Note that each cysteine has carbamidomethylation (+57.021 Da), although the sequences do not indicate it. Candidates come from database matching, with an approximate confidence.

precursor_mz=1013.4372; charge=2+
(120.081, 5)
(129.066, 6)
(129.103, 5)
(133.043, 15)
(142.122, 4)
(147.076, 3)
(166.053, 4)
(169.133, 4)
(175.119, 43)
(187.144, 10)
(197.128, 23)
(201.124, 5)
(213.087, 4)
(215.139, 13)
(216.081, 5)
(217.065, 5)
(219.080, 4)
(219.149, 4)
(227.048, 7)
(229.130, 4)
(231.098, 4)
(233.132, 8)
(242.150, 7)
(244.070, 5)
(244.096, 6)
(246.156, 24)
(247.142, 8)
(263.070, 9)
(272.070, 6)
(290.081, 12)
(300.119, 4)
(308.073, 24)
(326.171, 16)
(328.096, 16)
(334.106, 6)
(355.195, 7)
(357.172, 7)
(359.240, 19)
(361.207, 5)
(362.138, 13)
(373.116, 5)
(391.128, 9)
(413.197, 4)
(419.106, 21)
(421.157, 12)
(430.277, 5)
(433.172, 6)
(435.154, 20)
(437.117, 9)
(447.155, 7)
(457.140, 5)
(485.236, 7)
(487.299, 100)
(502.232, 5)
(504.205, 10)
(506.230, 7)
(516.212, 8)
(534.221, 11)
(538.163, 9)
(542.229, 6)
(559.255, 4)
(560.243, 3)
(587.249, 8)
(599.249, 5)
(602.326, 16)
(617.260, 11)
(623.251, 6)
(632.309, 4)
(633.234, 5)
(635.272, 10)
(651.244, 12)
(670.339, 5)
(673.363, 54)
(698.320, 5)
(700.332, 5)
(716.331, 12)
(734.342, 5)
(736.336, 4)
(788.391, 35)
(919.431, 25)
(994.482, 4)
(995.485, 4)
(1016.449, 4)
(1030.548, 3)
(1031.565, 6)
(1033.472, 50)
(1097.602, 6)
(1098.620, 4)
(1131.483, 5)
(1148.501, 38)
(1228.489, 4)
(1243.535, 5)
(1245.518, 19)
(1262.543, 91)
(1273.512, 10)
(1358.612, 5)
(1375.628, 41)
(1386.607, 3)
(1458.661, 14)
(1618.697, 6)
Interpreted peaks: y1 +R (175.119); y2 +A (246.156); y3 +L (359.240); y4 +A (430.277); y5 +G (487.299); y6 +D (602.326); y7 +A (673.363); y8 +D (788.391); y9 +M (919.431); y10 +N (1033.472); y11 +D (1148.501); y12 +N (1262.543); y13 +I (1375.628); b2 +IT (215.139); b5 +ECM(+15.99) (651.244); y2-17 (229.130); y10-17 (1016.449); y11-17 (1131.483); y12-17 (1245.518); y13-17 (1358.612); y14-64 (1458.661); y15-64 (1618.697); b2-18 (197.128); b3-18 (326.171); b5-64 (587.249); b5-18 (633.234); b6-64 (700.332); a2 (187.144); a5 (623.251); internal GA (129.066); internal TE-18 (213.087); internal TE (231.098); internal GAL (242.150); internal EC-18 (272.070); internal EC (290.081); internal CM(+15.99) (308.073); internal TEC-18 (373.116); internal TEC (391.128); internal ECM(+15.99)-18 (419.106); internal CM(+15.99)I (421.157); internal ECM(+15.99) (437.117); internal TECM(+15.99) (538.163); Imm-C(cam) (133.043)
Peptide matches:
1) ITECM(+15.99)INDNMDADGALAR [99%]
Mods: oxidation on M5; Calculated monoisotopic mass: 2024.8602 Da; Mass error: -0.2 ppm; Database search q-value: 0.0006; Precursor neutral mass: 2024.860 Da; Residues whose order the peaks leave open: I1-T2, E3-M5

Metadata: Species listed for the study: Spodoptera frugiperda and Trichoplusia ni. Recorded for this sample: strain: Sf21; material: cells; extract: tryptic peptides, high pH reversed-phase prefractionated; method: MaxQuant Andromeda peak list, HCD FTMS. Digestion protease: trypsin. Charge deconvolution was applied to those fragments whose charge was readable.